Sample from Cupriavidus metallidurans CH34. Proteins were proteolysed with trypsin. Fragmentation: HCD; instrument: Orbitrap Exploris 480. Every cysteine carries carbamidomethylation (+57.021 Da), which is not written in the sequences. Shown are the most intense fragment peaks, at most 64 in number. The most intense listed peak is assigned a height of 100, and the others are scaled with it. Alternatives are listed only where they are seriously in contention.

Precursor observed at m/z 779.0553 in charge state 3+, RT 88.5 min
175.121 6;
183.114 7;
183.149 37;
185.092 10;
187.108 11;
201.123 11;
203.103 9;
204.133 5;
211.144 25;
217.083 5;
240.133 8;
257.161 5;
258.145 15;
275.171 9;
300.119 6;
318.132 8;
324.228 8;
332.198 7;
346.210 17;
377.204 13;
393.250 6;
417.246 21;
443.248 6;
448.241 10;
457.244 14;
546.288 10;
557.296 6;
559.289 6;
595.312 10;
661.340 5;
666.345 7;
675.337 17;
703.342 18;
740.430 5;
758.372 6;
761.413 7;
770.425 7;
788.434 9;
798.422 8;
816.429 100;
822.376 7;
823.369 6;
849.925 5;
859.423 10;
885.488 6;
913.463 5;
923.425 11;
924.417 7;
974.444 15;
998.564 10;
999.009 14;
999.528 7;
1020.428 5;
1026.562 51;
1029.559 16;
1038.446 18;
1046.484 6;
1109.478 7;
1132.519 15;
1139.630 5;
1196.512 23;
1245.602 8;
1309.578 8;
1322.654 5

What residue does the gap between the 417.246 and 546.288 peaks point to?
They sit 129.042 apart, and that matches glutamate (E) (residue mass 129.043).

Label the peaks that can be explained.
275.17 = y(2) +QK, 346.21 = y(3) +A, 417.25 = y(4) +A, 546.29 = y(5) +E, 675.34 = y(6) +E, 822.38 = y(7) +M[Oxidation], 923.43 = y(8) +T, 1038.45 = y(9) +D, 1109.48 = y(10) +A, 1196.51 = y(11) +S, 1309.58 = y(12) +I, 559.29 = b(5), 703.34 = b(7) +SG, 816.43 = b(8) +L, 913.46 = b(9) +P, 457.24 = b(9)(2+), 1026.56 = b(10) +I, 1139.63 = b(11) +I, 257.16 = y(2)-H2O, 258.15 = y(2)-NH3, 758.37 = y(7)-CH4SO, 974.44 = y(9)-CH4SO, 1020.43 = y(9)-H2O, 1132.52 = y(11)-CH4SO, 1245.60 = y(12)-CH4SO, 798.42 = b(8)-H2O, 448.24 = b(9)-H2O(2+), 788.43 = a(8), 885.49 = a(9), 998.56 = a(10), 183.11 = internal IS-H2O, 183.15 = internal LP-CO, 201.12 = internal IS, 211.14 = internal LP, 217.08 = internal DT, 324.23 = internal LPI

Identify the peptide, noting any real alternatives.
KMLADSGLPIISADTM[Oxidation]EEAAQK (confidence 0.99)